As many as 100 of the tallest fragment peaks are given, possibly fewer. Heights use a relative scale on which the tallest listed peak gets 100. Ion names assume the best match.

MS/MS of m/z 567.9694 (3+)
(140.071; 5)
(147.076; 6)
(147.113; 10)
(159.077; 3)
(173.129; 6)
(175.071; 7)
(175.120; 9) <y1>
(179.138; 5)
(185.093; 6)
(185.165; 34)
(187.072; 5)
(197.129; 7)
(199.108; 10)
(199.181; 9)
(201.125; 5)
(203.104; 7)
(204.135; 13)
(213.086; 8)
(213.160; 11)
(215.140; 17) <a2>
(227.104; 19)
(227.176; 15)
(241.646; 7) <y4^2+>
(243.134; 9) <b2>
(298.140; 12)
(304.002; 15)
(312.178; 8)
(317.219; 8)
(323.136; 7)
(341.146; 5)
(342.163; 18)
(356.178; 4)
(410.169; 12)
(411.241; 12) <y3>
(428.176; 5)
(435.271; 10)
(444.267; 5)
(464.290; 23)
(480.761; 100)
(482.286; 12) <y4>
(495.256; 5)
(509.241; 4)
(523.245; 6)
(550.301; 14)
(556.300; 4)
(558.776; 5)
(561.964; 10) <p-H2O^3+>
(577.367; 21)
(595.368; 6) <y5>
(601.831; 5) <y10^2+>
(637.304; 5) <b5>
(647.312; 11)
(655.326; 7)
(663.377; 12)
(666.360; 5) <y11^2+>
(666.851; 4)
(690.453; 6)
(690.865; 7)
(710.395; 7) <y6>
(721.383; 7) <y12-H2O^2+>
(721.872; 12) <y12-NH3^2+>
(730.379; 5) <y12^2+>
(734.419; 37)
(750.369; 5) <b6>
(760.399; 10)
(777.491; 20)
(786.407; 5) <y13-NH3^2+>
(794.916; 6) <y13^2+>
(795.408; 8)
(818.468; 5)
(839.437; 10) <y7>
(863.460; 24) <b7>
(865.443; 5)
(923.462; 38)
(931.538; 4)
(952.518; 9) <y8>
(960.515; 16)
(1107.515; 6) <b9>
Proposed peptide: LEQEHLLEDIAHVR (99%)
Mods: none
Intensity explained: 22%
Cleavages seen: 12 of 13
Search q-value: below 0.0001
Taxon: Bos taurus
Order taken from the database: H12-V13
Likely co-fragmented peptide: ETQSIIFLGK, charge 2, m/z 568.32; its peaks: y1 147.113, y2 204.135, y3 317.219, y4 464.290, y5 577.367, y6 690.453, y7 777.491

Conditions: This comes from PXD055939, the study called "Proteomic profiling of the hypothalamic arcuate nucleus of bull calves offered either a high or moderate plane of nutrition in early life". Sample: Bos taurus. Sample conditions: material: hypothalamic arcuate nucleus. The sample was digested using trypsin. Peptides were fragmented with HCD and the spectra were recorded on Q Exactive HF.